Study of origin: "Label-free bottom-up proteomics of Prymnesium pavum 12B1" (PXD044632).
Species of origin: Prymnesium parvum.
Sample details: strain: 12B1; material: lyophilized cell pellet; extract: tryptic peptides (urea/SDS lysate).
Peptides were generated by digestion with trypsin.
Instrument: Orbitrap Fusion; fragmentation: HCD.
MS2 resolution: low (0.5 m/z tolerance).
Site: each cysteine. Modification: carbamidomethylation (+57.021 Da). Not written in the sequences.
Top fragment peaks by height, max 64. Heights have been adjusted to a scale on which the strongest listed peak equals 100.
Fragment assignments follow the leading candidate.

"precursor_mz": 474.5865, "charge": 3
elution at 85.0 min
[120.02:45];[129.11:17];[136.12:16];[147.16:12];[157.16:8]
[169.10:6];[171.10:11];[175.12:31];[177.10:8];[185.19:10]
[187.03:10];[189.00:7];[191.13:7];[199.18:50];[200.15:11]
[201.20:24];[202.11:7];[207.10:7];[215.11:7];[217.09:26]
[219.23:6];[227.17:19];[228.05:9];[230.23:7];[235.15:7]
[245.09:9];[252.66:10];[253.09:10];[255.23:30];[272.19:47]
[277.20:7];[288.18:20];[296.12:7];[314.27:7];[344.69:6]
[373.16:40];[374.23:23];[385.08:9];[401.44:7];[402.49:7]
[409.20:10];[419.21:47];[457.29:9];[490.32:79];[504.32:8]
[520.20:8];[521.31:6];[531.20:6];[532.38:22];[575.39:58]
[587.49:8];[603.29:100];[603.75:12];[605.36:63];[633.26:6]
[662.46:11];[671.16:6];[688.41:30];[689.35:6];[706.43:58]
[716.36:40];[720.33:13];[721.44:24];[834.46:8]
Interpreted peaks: [(603.29, "b5"), (490.32, "y4"), (605.36, "y5"), (706.43, "y6"), (419.21, "y3"), (272.19, "y2"), (120.02, "Imm-F"), (716.36, "b6"), (175.12, "y1"), (255.23, "y2-17"), (532.38, "b4"), (409.20, "b7^2"), (253.09, "b2-17"), (385.08, "b3"), (504.32, "a4"), (157.16, "y1-18")]
First choice: LRDFAITDAFPR (firm, 99%)
Modified residues: none | Molecular formula: C65H100N18O18 | Share of listed intensity explained: 49% | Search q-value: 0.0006 | From protein: Uncharacterized protein (AB1Y20_016997, A0AB34I833) | Protein positions: 433-444 | Protein's organism: Prymnesium parvum | Measured neutral mass: 1420.738 Da | Order not shown by the fragments: L1-D3